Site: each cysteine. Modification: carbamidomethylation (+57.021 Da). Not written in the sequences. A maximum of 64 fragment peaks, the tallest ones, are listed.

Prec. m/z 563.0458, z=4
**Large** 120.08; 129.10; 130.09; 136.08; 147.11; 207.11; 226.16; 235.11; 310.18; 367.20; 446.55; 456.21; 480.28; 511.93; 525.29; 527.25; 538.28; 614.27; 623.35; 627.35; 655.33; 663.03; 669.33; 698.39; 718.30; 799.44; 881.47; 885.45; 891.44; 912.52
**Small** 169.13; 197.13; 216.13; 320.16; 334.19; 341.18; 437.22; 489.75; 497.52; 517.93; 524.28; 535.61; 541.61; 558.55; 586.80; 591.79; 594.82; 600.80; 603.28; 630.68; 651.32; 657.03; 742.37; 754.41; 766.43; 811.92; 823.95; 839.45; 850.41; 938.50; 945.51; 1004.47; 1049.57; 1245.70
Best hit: (fo)-SFPKDDASKPVHLTAFLGYK
Posterior probability: 45%
Fragment assignments: {"F immonium": 120.08, "y1-H2O": 129.10, "y1-NH3": 130.09, "Y immonium": 136.08, "y1": 147.11, "PV-CO internal": 169.13, "PV internal": 197.13, "SK internal": 216.13, "PK internal": 226.16, "a2": 235.11, "y2": 310.18, "TAF internal": 320.16, "PVH internal": 334.19, "y6-NH3++": 341.18, "y3": 367.20, "b12+++": 446.55, "PKDD internal": 456.21, "y4": 480.28, "y18++++": 497.52, "b14+++": 517.93, "y9++": 525.29, "PKDDA internal": 527.25, "b15+++": 541.61, "parent-H2O++++": 558.55, "b11-H2O++": 591.79, "b11++": 600.80, "b5": 603.28, "y11++": 623.35, "y5": 627.35, "y17+++": 630.68, "y18+++": 663.03, "b12++": 669.33, "y6": 698.39, "b6": 718.30, "y14++": 766.43, "y7": 799.44, "b15++": 811.92, "y15++": 823.95, "y16++": 881.47, "b16++": 885.45, "y8": 912.52, "y17++": 945.51, "b9": 1004.47, "y9": 1049.57, "y11": 1245.70}

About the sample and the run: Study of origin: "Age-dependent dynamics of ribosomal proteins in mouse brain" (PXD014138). Material from Mus musculus was analysed. Recorded for this sample: strain: CD-1 IGS. enzyme=trypsin. The instrument used was Orbitrap Fusion.